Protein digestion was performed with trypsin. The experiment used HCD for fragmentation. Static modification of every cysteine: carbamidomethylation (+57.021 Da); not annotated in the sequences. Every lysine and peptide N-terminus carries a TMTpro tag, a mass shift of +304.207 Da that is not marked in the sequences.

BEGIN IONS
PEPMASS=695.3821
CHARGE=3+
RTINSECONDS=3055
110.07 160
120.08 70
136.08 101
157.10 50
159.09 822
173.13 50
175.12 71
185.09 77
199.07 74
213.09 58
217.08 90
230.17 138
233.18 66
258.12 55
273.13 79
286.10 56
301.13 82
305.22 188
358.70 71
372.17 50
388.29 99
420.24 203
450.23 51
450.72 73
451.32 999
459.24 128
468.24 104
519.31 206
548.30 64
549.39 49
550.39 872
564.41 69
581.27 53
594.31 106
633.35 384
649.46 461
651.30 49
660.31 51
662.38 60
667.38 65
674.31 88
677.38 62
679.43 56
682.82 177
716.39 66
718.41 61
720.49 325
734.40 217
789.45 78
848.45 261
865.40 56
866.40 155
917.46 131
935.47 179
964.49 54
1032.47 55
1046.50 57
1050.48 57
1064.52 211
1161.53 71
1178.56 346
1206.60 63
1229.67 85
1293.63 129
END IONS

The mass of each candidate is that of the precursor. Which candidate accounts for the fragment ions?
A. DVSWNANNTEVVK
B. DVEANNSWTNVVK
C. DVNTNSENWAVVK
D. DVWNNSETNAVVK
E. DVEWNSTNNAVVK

Option C: DVNTNSENWAVVK. Matches (b and y ions) = 5 for A, 5 for B, 12 for C, 7 for D and 6 for E.

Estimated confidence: 0.99
Fragment matches: 159.09 (imm W), 199.07 (int(SE-H2O)), 217.08 (int(SE)), 258.12 (int(WA)), 273.13 (int(NW-CO)), 301.13 (int(NW)), 305.22 (whole tag), 372.17 (int(NWA)), 420.24 (b1), 451.32 (y1), 519.31 (b2), 550.39 (y2), 633.35 (b3), 649.46 (y3), 716.39 (b4-H2O), 720.49 (y4), 734.40 (b4), 848.45 (b5), 917.46 (b6-H2O), 935.47 (b6), 1046.50 (b7-H2O), 1064.52 (b7), 1161.53 (b8-NH3), 1178.56 (b8)